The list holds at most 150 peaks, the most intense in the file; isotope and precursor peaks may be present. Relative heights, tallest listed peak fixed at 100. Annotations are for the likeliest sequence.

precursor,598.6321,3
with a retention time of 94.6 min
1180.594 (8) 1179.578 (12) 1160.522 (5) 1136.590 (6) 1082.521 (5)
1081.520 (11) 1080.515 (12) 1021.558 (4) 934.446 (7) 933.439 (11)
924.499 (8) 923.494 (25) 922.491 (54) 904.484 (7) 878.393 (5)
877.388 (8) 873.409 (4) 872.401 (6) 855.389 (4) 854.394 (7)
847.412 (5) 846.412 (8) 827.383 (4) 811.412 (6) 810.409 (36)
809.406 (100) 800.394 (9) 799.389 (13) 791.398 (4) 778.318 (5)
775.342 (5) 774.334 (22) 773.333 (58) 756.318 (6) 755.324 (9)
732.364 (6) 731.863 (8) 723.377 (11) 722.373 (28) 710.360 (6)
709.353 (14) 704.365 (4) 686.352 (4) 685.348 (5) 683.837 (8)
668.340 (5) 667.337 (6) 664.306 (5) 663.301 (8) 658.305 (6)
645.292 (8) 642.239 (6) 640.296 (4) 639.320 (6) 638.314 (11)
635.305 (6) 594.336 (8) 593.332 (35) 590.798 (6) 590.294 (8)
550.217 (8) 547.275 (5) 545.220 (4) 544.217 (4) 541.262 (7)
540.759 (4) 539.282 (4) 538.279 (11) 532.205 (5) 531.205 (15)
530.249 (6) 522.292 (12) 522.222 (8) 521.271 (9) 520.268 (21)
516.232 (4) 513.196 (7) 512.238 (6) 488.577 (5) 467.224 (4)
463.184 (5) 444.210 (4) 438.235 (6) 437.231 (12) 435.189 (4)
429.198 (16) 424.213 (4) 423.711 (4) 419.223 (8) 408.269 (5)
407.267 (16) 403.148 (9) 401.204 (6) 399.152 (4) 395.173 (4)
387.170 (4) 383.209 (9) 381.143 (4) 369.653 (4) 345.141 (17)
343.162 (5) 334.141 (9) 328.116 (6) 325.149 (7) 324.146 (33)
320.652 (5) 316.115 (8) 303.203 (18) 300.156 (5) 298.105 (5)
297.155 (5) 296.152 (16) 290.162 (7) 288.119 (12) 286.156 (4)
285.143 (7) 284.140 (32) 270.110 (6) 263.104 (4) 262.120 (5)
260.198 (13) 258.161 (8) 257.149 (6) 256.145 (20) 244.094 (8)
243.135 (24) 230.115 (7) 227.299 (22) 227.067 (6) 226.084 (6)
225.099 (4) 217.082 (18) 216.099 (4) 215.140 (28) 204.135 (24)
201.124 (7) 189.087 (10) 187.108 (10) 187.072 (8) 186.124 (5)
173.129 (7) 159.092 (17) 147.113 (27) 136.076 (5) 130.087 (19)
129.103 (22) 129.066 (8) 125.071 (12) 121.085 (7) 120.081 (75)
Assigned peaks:
- F immonium, 120.08
- F immonium isotope, 121.09
- y_1-H2O, 129.10
- y_1-NH3, 130.09
- y_1, 147.11
- int(LS-CO), 173.13
- int(EG), 187.07
- int(SE-CO), 189.09
- int(LS), 201.12
- y_3++, 204.14
- a_2, 215.14
- int(QD-CO), 216.10
- int(SE), 217.08
- int(TQ), 230.12
- b_2, 243.14
- int(QD), 244.09
- y_2, 260.20
- int(DF), 263.10
- int(GET-H2O), 270.11
- int(GET), 288.12
- int(EGE-H2O), 298.11
- b_3, 300.16
- int(EGE), 316.12
- int(ADF), 334.14
- int(QDV), 343.16
- int(TQD), 345.14
- a_4, 401.20
- int(SEAD), 403.15
- y_3, 407.27
- y_3 isotope, 408.27
- b_4, 429.20
- int(TQDV), 444.21
- int(EADF), 463.18
- b_5-H2O, 512.24
- y_4, 522.29
- b_5, 530.25
- y_5, 593.33
- y_5 isotope, 594.34
- b_6-H2O, 640.30
- b_6, 658.31
- y_6-H2O, 704.37
- y_6, 722.37
- y_6 isotope, 723.38
- b_7-H2O, 755.32
- b_7, 773.33
- b_7 isotope, 774.33
- b_7 2nd isotope, 775.34
- y_7-H2O, 791.40
- y_7, 809.41
- y_7 isotope, 810.41
- y_7 2nd isotope, 811.41
- b_8-H2O, 854.39
- b_8, 872.40
- b_8 isotope, 873.41
- y_8-H2O, 904.48
- y_8, 922.49
- y_8 isotope, 923.49
- y_8 2nd isotope, 924.50
- y_9, 1021.56
- y_10, 1136.59
Candidate: LEGETQDVLSEADFLK
Certainty: 99%
Intensity explained: 56%
Bonds covered: 14 of 15
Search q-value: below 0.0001
Order not shown by the fragments: L1-E2

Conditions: Organism(s): Arabidopsis thaliana. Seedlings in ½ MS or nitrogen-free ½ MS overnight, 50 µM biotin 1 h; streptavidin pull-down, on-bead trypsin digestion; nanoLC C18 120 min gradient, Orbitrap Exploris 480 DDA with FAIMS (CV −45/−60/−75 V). The sample: strain: Col-0; material: seedlings, 7-day-old; extract: streptavidin pull-down of biotinylated proteins, on-bead trypsin digest. Proteolysis was carried out with trypsin. Spectra from Orbitrap Exploris 480, fragmentation method HCD.